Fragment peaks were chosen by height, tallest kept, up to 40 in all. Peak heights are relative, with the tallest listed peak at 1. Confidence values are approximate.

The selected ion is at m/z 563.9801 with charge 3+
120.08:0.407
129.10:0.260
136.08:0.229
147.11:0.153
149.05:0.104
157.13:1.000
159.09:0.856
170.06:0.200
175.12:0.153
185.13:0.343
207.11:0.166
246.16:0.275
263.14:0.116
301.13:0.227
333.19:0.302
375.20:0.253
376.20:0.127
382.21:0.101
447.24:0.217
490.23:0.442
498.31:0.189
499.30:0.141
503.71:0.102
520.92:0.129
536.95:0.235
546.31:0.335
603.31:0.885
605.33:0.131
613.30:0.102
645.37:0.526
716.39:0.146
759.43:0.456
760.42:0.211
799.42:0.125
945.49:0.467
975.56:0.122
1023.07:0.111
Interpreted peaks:
- 175.12: y1 +R
- 246.16: y2 +A
- 375.20: y3 +E
- 490.23: y4 +D
- 603.31: y5 +L
- 716.39: y6 +I
- 498.31: b5
- 645.37: b6 +F
- 799.42: y7-H2O
- 382.21: b4-NH3
- 120.08: immonium F
Putative peptide: KGNVVFLDTILDEAR (prob. 99%)
Modifications: none
Error: +5.2 ppm
Intensity explained: 34%
Taxon: Saccharomyces cerevisiae
Measured neutral mass: 1688.918 Da
Order not shown by the fragments: K1-V5, L7-T9

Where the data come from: Sample: Saccharomyces cerevisiae. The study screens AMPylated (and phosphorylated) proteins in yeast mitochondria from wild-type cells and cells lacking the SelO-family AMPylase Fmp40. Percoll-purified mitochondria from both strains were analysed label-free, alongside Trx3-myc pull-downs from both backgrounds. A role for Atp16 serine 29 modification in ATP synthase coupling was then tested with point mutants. Sample details: material: mitochondria; genotype: wild type; method: Orbitrap Exploris 480, DDA positive mode. enzyme=trypsin. Fragmentation was carried out by HCD.